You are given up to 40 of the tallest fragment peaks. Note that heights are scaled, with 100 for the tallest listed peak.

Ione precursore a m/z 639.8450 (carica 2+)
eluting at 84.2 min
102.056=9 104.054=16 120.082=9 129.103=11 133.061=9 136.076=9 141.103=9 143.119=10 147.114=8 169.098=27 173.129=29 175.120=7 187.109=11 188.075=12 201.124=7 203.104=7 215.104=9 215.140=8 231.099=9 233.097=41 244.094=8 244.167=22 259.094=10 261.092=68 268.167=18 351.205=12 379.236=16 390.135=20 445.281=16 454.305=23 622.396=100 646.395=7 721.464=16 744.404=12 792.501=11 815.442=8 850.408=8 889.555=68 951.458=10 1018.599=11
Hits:
* MEEPAVPAPLPK 99%
Modified residues: none
Mass error: +5.1 ppm
Bonds covered: 8 of 11
From protein: Hematopoietic lineage cell-specific protein (HCLS1, P14317)
Residues the ladder does not order: M1-E2, P7-A8, P9-L10
Marked peaks:
mz,ion
147.11,y1
244.17,y2
454.31,y4
622.40,y6
721.46,y7
792.50,y8
889.56,y9
445.28,y9^2
1018.60,y10
261.09,b2
390.14,b3
129.10,y1-H2O
233.10,a2
141.10,PA-CO internal
169.10,PA internal
231.10,EE-CO internal
259.09,EE internal
268.17,PAV internal
379.24,PAPL internal
102.06,imm E
104.05,imm M

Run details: The specimen is from Homo sapiens. Sample conditions: material: saliva; clinical group: healthy; fraction: 2. Fragmented by HCD.